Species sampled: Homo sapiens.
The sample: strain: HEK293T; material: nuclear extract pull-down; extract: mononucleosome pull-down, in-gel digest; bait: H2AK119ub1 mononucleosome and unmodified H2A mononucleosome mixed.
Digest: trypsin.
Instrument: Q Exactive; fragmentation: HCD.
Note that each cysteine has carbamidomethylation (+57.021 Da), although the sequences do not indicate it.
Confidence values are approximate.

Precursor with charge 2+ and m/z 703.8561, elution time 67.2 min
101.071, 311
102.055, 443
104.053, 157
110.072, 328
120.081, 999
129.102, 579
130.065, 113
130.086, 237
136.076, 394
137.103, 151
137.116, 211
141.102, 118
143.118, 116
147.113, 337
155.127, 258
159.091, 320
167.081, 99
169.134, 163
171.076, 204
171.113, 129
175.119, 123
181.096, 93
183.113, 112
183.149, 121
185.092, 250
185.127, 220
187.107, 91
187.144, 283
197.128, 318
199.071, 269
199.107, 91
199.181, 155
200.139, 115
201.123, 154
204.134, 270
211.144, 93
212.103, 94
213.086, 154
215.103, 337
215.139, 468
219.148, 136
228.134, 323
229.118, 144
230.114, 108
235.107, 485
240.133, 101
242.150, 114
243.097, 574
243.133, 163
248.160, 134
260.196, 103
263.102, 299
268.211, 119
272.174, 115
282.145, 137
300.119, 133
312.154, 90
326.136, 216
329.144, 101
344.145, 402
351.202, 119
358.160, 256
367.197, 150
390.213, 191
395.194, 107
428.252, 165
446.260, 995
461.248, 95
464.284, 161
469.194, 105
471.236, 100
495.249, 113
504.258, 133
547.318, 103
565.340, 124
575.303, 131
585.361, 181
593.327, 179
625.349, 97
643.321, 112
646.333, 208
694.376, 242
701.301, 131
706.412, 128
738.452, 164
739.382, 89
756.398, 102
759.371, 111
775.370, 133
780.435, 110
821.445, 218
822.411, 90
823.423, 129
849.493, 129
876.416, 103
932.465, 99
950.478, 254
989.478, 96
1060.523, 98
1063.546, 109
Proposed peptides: {"(+26)-TDTLEDLFPTTK": "fairly confident, 85%", "something unlisted": "doubtful, 15%"}
Modified residues: an acetaldehyde adduct on the N-terminus
Calculated monoisotopic mass: 1405.6977 Da
Error: -0.0 ppm
Intensity explained: 34%
Backbone bonds with an ion: 9 of 11
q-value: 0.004
Source protein: X-ray repair cross-complementing protein 5 (XRCC5, P13010)
Protein positions: 470-481
Identified fragments: 102.06 = immonium E, 120.08 = immonium F, 129.10 = y1-H2O, 130.09 = y1-NH3, 147.11 = y1, 215.10 = a2, 243.10 = b2, 248.16 = y2, 326.14 = b3-H2O, 344.15 = b3, 358.16 = int LED, 428.25 = y4-H2O, 446.26 = y4, 593.33 = y5, 701.30 = b6, 706.41 = y6, 821.45 = y7, 932.47 = y8-H2O, 950.48 = y8